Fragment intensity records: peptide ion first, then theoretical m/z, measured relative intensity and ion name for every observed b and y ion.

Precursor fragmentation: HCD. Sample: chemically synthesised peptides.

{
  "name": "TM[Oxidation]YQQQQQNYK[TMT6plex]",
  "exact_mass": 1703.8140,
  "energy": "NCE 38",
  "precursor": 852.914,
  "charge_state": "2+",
  "peak_list": [[249.090, 999, "b2"], [376.276, 999, "y1"], [412.154, 370, "b3"], [539.339, 599, "y2"], [540.212, 170, "b4"], [653.382, 729, "y3"], [781.441, 519, "y4"], [909.499, 519, "y5"], [1037.558, 370, "y6"], [1165.616, 190, "y7"]]
}

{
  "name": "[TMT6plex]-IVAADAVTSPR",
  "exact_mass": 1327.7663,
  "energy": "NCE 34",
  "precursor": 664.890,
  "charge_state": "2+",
  "peak_list": [[175.119, 90, "y1"], [272.172, 130, "y2"], [343.254, 839, "b1"], [359.204, 70, "y3"], [442.323, 360, "b2"], [460.251, 60, "y4"], [513.360, 180, "b3"], [559.320, 30, "y5"], [584.397, 110, "b4"], [630.357, 999, "y6"], [699.424, 809, "b5"], [745.384, 100, "y7"], [770.461, 300, "b6"], [816.421, 130, "y8"], [869.529, 210, "b7"], [887.458, 310, "y9"], [970.577, 80, "b8"], [986.527, 500, "y10"], [1057.609, 40, "b9"]]
}

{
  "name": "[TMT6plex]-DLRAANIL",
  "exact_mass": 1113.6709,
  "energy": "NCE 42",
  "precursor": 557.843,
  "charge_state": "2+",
  "peak_list": [[132.102, 110, "y1"], [245.186, 100, "y2"], [329.206, 80, "y6++"], [343.213, 60, "b4++"], [345.197, 559, "b1"], [378.732, 120, "b5++"], [435.753, 709, "b6++"], [458.281, 180, "b2"], [492.295, 80, "b7++"], [501.303, 929, "y5"], [614.382, 20, "b3"], [657.404, 270, "y6"], [756.457, 50, "b5"], [770.488, 999, "y7"], [870.500, 160, "b6"]]
}

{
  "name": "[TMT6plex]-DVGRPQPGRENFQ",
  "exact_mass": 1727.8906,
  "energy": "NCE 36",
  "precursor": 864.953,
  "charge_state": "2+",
  "peak_list": [[147.076, 50, "y1"], [294.145, 40, "y2"], [345.197, 200, "b1"], [444.266, 50, "b2"], [501.287, 40, "b3"], [536.762, 10, "y9++"], [537.230, 10, "y4"], [596.841, 60, "b9++"], [614.813, 20, "y10++"], [643.323, 30, "y11++"], [657.388, 110, "b4"], [661.362, 80, "b10++"], [692.858, 999, "y12++"], [718.384, 80, "b11++"], [750.353, 40, "y6"], [791.918, 60, "b12++"], [847.406, 160, "y7"], [882.500, 50, "b6"], [1072.517, 240, "y9"], [1384.708, 10, "y12"]]
}

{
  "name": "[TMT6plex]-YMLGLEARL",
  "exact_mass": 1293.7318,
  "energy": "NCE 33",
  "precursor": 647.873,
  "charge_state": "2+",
  "peak_list": [[132.102, 30, "y1"], [288.203, 30, "y2"], [359.240, 999, "y3"], [393.234, 310, "b1"], [488.283, 20, "y4"], [524.274, 240, "b2"], [582.326, 400, "b8++"], [601.367, 30, "y5"], [637.358, 230, "b3"], [658.388, 200, "y6"], [694.380, 280, "b4"], [771.472, 120, "y7"], [807.464, 290, "b5"], [902.513, 210, "y8"], [936.506, 569, "b6"], [1007.543, 90, "b7"]]
}

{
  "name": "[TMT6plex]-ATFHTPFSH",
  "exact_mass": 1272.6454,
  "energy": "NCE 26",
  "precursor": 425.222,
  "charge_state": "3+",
  "peak_list": [[156.077, 460, "y1"], [243.109, 270, "y2"], [244.119, 80, "y4++"], [294.642, 20, "y5++"], [301.207, 20, "b1"], [343.695, 400, "b4++"], [363.172, 40, "y6++"], [390.177, 90, "y3"], [394.219, 350, "b5++"], [402.255, 220, "b2"], [442.745, 10, "b6++"], [487.230, 490, "y4"], [516.279, 30, "b7++"], [549.323, 999, "b3"], [559.795, 100, "b8++"], [588.278, 200, "y5"], [686.382, 100, "b4"], [725.337, 10, "y6"], [787.430, 70, "b5"]]
}

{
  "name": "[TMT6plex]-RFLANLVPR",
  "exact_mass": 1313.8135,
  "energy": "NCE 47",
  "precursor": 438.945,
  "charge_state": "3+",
  "peak_list": [[136.589, 21, "y2++"], [175.119, 958, "y1"], [186.124, 10, "y3++"], [193.639, 603, "b1++"], [267.173, 135, "b2++"], [272.172, 999, "y2"], [323.716, 114, "b3++"], [359.234, 198, "b4++"], [371.240, 270, "y3"], [386.271, 135, "b1"], [416.256, 895, "b5++"], [472.798, 52, "b6++"], [484.324, 208, "y4"], [522.332, 10, "b7++"], [533.340, 42, "b2"], [598.367, 166, "y5"], [646.424, 52, "b3"], [669.404, 146, "y6"], [717.461, 114, "b4"], [782.488, 52, "y7"], [831.504, 291, "b5"], [929.557, 42, "y8"]]
}

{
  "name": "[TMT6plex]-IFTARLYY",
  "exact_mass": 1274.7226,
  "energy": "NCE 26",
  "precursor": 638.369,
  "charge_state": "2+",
  "peak_list": [[182.081, 160, "y1"], [343.254, 450, "b1"], [345.145, 270, "y2"], [409.758, 390, "b5++"], [466.300, 220, "b6++"], [490.323, 160, "b2"], [547.832, 699, "b7++"], [591.370, 140, "b3"], [662.407, 90, "b4"], [685.367, 110, "y5"], [786.414, 140, "y6"], [933.483, 999, "y7"]]
}

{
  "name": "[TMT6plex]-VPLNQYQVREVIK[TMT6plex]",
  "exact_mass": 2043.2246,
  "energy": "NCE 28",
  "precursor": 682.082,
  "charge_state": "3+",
  "peak_list": [[329.239, 380, "b1"], [376.276, 100, "y1"], [489.360, 80, "y2"], [539.375, 30, "b3"], [588.428, 50, "y3"], [653.418, 30, "b4"], [664.388, 30, "b9++"], [696.414, 20, "y9++"], [717.471, 60, "y4"], [728.909, 10, "b10++"], [753.435, 60, "y10++"], [778.443, 20, "b11++"], [781.477, 60, "b5"], [809.978, 30, "y11++"], [834.985, 20, "b12++"], [858.504, 999, "y12++"], [944.540, 320, "b6"], [1072.599, 20, "b7"], [1263.762, 10, "y8"], [1716.001, 10, "y12"]]
}

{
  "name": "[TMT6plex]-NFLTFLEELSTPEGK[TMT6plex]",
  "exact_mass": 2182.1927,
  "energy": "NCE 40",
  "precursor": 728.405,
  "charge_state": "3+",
  "peak_list": [[330.200, 200, "y4++"], [344.213, 220, "b1"], [376.276, 140, "y1"], [433.297, 500, "y2"], [491.282, 280, "b2"], [562.340, 290, "y3"], [604.366, 340, "b3"], [659.393, 999, "y4"], [705.413, 659, "b4"], [760.440, 90, "y5"], [847.472, 150, "y6"], [852.482, 719, "b5"], [965.566, 290, "b6"], [1094.608, 230, "b7"], [1223.651, 130, "b8"]]
}

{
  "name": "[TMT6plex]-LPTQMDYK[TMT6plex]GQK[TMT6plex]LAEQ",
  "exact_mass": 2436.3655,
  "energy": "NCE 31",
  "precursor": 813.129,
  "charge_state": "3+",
  "peak_list": [[147.076, 40, "y1"], [343.254, 819, "b1"], [460.240, 10, "y4"], [541.355, 20, "b3"], [669.413, 30, "b4"], [680.422, 50, "y8++"], [718.405, 100, "b8++"], [746.915, 30, "b9++"], [761.953, 709, "y9++"], [800.454, 20, "b5"], [810.945, 60, "b10++"], [817.498, 60, "y5"], [819.467, 80, "y10++"], [884.987, 60, "y11++"], [915.481, 280, "b6"], [945.557, 20, "y6"], [949.016, 40, "y12++"], [989.574, 20, "b11++"], [999.540, 30, "y13++"], [1002.578, 80, "y7"], [1046.116, 10, "b12++"], [1048.067, 999, "y14++"], [1146.156, 10, "b14++"]]
}

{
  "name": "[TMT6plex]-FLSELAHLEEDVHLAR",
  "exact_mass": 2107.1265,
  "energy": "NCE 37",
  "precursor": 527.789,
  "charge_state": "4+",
  "peak_list": [[175.119, 220, "y1"], [246.156, 300, "y2"], [248.653, 999, "y4++"], [298.187, 420, "y5++"], [359.240, 869, "y3"], [377.239, 110, "b1"], [406.879, 250, "y10+++"], [420.222, 50, "y7++"], [430.558, 40, "y11+++"], [484.743, 70, "y8++"], [490.323, 150, "b2"], [496.299, 420, "y4"], [514.292, 480, "b7++"], [541.285, 100, "y9++"], [570.834, 140, "b8++"], [577.355, 180, "b3"], [595.367, 160, "y5"], [609.815, 240, "y10++"], [635.356, 200, "b9++"], [645.333, 40, "y11++"], [699.877, 110, "b10++"], [706.397, 819, "b4"], [710.394, 140, "y6"], [757.390, 649, "b11++"], [819.481, 509, "b5"], [839.437, 170, "y7"], [890.518, 769, "b6"], [968.480, 270, "y8"], [1027.577, 60, "b7"], [1081.564, 200, "y9"]]
}